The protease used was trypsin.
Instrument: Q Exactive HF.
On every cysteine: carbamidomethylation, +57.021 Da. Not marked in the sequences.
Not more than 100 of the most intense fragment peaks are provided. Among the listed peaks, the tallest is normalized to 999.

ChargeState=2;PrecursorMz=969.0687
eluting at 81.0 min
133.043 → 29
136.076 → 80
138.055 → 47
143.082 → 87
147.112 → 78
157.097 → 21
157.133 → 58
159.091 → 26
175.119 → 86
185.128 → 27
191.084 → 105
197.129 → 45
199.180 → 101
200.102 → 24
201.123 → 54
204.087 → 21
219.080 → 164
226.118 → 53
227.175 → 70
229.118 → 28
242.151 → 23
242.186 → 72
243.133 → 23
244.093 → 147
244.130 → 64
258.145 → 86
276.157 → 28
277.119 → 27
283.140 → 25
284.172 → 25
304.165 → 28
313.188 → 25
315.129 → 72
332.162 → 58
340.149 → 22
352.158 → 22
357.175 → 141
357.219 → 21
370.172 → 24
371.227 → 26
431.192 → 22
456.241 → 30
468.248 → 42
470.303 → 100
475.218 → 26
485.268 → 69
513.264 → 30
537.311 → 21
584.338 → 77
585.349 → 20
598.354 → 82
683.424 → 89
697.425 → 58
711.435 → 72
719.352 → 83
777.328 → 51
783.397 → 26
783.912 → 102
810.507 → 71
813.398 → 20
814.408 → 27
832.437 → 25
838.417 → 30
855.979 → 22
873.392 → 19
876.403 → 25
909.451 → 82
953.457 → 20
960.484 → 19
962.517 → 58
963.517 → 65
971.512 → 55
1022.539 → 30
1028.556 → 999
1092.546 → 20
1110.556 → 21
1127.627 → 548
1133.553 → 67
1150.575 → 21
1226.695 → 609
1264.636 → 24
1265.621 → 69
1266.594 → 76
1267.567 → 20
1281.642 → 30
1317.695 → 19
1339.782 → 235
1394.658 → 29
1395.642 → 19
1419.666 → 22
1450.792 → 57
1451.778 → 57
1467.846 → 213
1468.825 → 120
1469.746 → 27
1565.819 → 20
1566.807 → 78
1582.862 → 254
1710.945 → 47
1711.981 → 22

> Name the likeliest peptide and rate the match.
ILKDQLVVPVIYFYAR 99%

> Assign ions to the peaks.
imm Y (136.076), y1 (175.119), internal-VP (197.129), a2 (199.180), b2 (227.175), internal-QL (242.151), internal-LK (242.186), internal-DQ (244.093), internal-KD (244.130), internal-DQL (357.175), b4 (470.303), internal-LKDQ (485.268), b5 (598.354), b6 (711.435), y5 (719.352), b7 (810.507), y6 (832.437), y14++ (855.979), y8 (1028.556), y9 (1127.627), y10 (1226.695), y11 (1339.782), y12-NH3 (1450.792), y12 (1467.846), y13-NH3 (1565.819), y13 (1582.862), y14 (1710.945)
Probably co-isolated: EKLCYVALDFEQEMQIASTSSSLEK (3+, m/z 969.47): y1 (147.112), b2 (258.145), y2 (276.157), b3 (371.227), y8 (838.417), y9 (909.451), y10 (1022.539), b9 (1092.546), y12 (1281.642)